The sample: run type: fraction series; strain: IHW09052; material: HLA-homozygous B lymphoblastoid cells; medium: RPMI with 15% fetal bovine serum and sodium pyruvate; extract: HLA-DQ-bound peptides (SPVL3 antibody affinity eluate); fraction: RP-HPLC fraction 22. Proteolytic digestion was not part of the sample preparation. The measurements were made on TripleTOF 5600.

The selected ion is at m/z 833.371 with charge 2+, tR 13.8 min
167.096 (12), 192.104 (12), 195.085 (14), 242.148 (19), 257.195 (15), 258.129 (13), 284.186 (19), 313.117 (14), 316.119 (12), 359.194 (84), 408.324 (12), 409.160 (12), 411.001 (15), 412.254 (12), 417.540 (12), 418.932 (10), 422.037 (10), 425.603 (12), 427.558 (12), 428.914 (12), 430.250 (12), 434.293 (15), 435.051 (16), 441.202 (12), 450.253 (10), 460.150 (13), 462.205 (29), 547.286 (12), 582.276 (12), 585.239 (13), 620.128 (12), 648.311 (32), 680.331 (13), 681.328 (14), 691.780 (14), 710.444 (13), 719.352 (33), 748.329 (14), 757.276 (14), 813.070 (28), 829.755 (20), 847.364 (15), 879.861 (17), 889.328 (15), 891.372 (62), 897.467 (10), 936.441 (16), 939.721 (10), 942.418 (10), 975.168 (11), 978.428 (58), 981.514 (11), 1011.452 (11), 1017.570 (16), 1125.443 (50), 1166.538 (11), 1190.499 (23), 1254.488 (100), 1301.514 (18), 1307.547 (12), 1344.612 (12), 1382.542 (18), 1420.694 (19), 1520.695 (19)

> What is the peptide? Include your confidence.
GLIQEM[Oxidation]SGDASVCPDK
Confidence in the match: 99%

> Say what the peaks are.
mz,ion
242.148,int. IQ
359.194,y3+
412.254,b4+
462.205,y4+
648.311,y6+
691.780,y13++
719.352,y7+
748.329,y14++
891.372,y9+
978.428,y10+
1125.443,y11+
1190.499,y12-CH4SO+
1254.488,y12+
1307.547,b13+
1382.542,y13+